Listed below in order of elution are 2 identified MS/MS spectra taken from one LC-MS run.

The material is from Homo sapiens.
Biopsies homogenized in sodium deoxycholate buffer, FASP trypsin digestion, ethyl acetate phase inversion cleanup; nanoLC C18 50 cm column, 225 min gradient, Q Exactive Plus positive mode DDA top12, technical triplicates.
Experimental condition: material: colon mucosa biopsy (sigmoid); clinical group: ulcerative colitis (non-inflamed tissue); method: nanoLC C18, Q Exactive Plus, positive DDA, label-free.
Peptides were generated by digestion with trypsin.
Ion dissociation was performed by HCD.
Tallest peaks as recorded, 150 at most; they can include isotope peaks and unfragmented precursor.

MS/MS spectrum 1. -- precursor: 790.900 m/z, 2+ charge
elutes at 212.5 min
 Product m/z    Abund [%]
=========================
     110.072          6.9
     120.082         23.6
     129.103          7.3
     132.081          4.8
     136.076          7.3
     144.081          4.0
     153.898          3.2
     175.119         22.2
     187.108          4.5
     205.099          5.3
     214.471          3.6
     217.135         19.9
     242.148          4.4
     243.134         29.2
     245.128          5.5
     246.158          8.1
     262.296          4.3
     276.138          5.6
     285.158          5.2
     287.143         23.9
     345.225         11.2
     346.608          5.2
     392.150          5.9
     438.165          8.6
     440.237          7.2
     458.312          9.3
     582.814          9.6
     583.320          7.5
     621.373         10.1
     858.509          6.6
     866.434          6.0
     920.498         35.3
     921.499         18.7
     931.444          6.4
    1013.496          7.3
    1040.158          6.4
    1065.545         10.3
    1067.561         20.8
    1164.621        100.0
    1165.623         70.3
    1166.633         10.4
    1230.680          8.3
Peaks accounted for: 120.082 -> F immonium, 136.076 -> Y immonium, 175.119 -> y1, 205.099 -> int. FG, 217.135 -> int. PF-28, 243.134 -> int. IE, 245.128 -> int. PF, 246.158 -> y2, 345.225 -> y3, 458.312 -> y4, 582.814 -> y10^2, 583.320 -> y10^2 13C, 621.373 -> y5, 920.498 -> y8, 921.499 -> y8 13C, 1067.561 -> y9, 1164.621 -> y10, 1165.623 -> y10 13C, 1166.633 -> y10 13C2
Leading candidate: (carb)-MIEPFGNQYIVAR
Est. probability: 99%
Lower-ranked matches: none close
From protein: Chloride anion exchanger (SLC26A3, P40879)
Residues the ladder does not order: M1-E3, G6-Q8

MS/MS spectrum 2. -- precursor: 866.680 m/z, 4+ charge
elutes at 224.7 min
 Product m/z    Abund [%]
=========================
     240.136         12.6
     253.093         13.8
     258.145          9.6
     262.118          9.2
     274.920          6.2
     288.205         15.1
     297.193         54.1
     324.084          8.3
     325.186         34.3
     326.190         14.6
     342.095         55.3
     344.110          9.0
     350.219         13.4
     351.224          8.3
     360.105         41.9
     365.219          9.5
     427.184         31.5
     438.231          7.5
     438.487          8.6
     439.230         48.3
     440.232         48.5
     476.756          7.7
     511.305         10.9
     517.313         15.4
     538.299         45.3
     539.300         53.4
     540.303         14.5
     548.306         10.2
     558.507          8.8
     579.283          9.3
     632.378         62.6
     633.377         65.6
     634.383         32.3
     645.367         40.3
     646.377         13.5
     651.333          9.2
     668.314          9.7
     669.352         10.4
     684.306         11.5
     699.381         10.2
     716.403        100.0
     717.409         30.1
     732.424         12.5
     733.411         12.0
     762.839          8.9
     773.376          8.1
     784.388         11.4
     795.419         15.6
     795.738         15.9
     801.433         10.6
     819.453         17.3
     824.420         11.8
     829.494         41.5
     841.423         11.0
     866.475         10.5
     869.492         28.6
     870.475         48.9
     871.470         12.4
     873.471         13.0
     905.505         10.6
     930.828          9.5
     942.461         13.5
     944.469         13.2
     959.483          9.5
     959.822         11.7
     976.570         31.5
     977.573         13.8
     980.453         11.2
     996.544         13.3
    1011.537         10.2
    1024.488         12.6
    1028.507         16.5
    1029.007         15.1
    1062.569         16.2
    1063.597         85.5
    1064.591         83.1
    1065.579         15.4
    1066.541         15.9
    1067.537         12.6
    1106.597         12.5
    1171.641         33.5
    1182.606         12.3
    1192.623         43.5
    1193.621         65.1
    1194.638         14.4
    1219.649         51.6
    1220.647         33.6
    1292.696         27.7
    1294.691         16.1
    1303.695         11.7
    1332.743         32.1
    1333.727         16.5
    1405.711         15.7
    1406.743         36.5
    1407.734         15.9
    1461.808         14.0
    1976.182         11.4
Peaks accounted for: 342.095 -> b3-18, 360.105 -> b3, 517.313 -> y4, 645.367 -> y5, 646.377 -> y5 13C, 668.314 -> b18^3, 699.381 -> y6-17, 716.403 -> y6, 717.409 -> y6 13C, 829.494 -> y7, 959.483 -> y25^3, 959.822 -> y25^3 13C, 976.570 -> y8, 977.573 -> y8 13C, 1219.649 -> y10, 1220.647 -> y10 13C, 1332.743 -> y11
Leading candidate: EDDLNSFNATDLKDLSSHQLNEFLAQTLQR isolated at M+1
Est. probability: 90%
Lower-ranked matches: none close
From protein: Leukotriene A-4 hydrolase (LTA4H, P09960)
Residues the ladder does not order: E1-D3, L4-N5, S6-H18, N21-E22, T27-R30